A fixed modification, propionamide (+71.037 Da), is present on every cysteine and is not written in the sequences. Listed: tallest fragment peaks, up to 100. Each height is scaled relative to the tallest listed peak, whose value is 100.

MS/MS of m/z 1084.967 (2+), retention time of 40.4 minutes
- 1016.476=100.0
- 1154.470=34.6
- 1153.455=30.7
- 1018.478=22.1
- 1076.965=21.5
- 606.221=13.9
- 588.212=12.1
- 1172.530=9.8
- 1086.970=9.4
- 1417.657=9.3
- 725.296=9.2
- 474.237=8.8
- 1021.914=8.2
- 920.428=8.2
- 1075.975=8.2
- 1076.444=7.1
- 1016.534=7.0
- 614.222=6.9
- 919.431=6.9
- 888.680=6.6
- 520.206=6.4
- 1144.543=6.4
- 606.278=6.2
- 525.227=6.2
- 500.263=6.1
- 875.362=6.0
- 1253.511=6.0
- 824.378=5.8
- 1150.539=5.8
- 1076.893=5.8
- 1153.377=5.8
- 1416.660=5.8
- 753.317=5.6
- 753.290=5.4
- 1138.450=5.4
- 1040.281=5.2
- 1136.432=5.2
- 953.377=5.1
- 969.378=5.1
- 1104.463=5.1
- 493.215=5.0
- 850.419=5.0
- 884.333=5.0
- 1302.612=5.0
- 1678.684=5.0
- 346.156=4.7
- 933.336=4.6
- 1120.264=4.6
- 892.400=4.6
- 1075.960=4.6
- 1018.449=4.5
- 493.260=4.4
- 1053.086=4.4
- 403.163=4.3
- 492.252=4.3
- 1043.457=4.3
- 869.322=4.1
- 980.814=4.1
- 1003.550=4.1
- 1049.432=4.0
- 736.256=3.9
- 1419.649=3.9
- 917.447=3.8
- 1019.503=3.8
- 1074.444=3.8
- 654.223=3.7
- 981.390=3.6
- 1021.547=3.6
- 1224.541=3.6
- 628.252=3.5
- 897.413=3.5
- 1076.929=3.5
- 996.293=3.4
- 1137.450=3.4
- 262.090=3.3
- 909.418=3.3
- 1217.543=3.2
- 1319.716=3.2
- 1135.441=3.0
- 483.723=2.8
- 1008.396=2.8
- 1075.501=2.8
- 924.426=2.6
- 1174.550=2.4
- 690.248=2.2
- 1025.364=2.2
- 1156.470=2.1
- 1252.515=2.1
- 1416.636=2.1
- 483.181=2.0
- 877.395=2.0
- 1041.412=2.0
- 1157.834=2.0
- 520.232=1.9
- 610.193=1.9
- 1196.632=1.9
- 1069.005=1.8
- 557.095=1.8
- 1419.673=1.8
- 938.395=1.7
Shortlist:
- SCNTEFNTGQPPQDSPYGR [99%]
Calculated monoisotopic mass: 2167.9229 Da
Explained intensity: 34%
From protein: Phytanoyl-CoA hydroxylase-interacting protein (PHYHIP, Q92561)
Cleavage: one end was not made by the enzyme
Order not fixed by the main ion series: S1-C2, T4-E5, T8-G9, P12-R19
Explained peaks: {"b2": 262.090, "b5-18": 588.212, "b5": 606.221, "a6": 725.296, "b6-17": 736.256, "b6": 753.290, "y16^2+": 897.413, "y8": 919.431, "y9": 1016.476, "precursor-18^2+": 1075.960, "b10-17": 1136.432, "y10": 1144.543, "b10": 1153.455, "y12": 1302.612, "y13": 1416.660, "y13 isotope": 1417.657}

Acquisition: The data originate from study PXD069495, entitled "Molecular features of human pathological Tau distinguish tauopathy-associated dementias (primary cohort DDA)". The sample under study is from Homo sapiens. Sample details: material: cerebral cortex; clinical group: Alzheimer disease; extract: sarkosyl-insoluble fraction. The digesting enzyme was trypsin. The mass spectrometer used for acquisition was timsTOF Pro.